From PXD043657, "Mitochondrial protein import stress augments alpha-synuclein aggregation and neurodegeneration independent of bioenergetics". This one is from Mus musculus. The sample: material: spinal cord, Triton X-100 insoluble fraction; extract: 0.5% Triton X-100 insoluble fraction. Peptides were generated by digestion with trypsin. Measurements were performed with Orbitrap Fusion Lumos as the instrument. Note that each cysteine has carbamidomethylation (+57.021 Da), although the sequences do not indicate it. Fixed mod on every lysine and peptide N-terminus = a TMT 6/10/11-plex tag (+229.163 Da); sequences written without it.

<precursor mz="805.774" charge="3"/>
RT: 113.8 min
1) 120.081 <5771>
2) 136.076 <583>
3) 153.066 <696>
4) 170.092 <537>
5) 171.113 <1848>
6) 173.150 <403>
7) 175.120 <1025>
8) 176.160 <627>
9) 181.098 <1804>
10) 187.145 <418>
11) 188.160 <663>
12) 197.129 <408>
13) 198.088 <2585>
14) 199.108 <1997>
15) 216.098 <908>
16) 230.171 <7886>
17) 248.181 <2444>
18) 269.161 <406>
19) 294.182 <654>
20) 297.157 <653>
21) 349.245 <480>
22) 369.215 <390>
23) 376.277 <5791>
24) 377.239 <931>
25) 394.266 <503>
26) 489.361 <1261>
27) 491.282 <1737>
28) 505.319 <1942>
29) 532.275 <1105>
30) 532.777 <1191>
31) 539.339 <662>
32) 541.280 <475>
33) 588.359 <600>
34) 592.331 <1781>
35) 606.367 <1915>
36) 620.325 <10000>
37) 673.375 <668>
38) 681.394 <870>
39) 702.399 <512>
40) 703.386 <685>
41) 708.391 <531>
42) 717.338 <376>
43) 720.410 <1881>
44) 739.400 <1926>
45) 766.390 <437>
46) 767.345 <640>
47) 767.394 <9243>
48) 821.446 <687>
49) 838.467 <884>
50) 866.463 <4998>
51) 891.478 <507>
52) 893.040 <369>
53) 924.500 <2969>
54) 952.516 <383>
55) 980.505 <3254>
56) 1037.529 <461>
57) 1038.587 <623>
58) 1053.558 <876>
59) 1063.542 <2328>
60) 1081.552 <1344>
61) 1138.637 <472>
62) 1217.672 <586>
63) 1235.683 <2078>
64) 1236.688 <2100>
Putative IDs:
- FNEFVNTVPTIGFNTEK (confident)
Modified residues: only the fixed ones; Elemental formula: C106[13C]8H173N23[15N]2O32; Theoretical neutral mass: 2414.2888 Da; Explained intensity: 81%; Bonds covered: 14 of 16; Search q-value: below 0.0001; Protein: ADP-ribosylation factor-like protein 4C (Arl4c, P61208); Protein's organism: Mus musculus; Residues whose order the peaks leave open: T10-I11, G12-F13
Fragment matches: 376.277 y1, 505.319 y2, 606.367 y3, 720.410 y4, 924.500 y6, 1138.637 y8, 1235.683 y9, 377.239 b1, 491.282 b2, 620.325 b3, 767.394 b4, 866.463 b5, 980.505 b6, 1081.552 b7, 588.359 y3-H2O, 702.399 y4-H2O, 703.386 y4-NH3, 1217.672 y9-H2O, 1063.542 b7-H2O, 349.245 a1, 592.331 a3, 739.400 a4, 838.467 a5, 952.516 a6, 1053.558 a7, 171.113 IG internal, 181.098 PT-H2O internal, 197.129 VP internal, 198.088 NT-H2O internal, 199.108 PT internal, 216.098 NT internal, 369.215 PTIG internal, 120.081 immonium F, 230.171 tag ion, 1236.688 y9+i